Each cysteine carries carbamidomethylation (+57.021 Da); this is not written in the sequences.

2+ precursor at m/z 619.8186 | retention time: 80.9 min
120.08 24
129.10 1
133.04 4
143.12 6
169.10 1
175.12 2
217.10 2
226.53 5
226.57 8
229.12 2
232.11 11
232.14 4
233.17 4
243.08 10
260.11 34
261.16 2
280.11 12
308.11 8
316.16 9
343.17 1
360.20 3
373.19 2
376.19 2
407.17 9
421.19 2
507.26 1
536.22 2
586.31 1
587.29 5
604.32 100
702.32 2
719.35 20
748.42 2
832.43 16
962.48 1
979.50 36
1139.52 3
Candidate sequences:
1) FDIDPYVLEK, uncertain, 40%
Precursor neutral mass: 1237.623 Da
Peak labels:
120.08,immonium F
129.10,y1-H2O+
376.19,b3+
748.42,y6+

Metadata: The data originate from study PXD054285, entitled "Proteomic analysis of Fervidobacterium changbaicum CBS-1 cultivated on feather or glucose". The sample derives from Fervidobacterium changbaicum. Conditions of this sample: strain: CBS-1; genome: CP026721. Cleavage enzyme: trypsin. Instrument for these spectra: Orbitrap Exploris 480.